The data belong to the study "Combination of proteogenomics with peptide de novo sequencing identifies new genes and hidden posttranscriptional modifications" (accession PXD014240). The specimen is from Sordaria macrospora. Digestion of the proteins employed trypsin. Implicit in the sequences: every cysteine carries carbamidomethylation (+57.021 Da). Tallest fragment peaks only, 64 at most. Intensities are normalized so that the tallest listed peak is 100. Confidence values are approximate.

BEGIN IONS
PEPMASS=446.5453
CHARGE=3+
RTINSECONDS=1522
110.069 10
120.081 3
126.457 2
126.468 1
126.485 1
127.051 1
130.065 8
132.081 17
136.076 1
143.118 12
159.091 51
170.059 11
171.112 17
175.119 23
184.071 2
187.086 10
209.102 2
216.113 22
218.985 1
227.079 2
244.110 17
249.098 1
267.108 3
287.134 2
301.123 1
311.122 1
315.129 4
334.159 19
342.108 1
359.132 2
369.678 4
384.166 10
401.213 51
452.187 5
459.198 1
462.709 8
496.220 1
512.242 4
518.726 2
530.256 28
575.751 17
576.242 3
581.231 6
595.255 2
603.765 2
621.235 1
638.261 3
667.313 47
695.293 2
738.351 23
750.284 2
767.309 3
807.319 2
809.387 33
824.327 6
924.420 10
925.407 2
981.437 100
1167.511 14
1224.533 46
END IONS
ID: LGWGDAAHEPER (0.99)
Modified residues: none; Calculated mass: 1336.6160 Da; Backbone bonds with an ion: 10 of 11; Species: Sordaria macrospora
Peak labels:
175.119 → y1
401.213 → y3
530.256 → y4
667.313 → y5
334.159 → y5(2+)
738.351 → y6
369.678 → y6(2+)
809.387 → y7
924.420 → y8
462.709 → y8(2+)
981.437 → y9
1167.511 → y10
1224.533 → y11
171.112 → b2
287.134 → y2-NH3
512.242 → y4-H2O
575.751 → y10-NH3(2+)
603.765 → y11-H2O(2+)
143.118 → a2
209.102 → int. AH
249.098 → int. HE-H2O
267.108 → int. HE
315.129 → int. GDAA
359.132 → int. WGD
110.069 → immonium H
159.091 → immonium W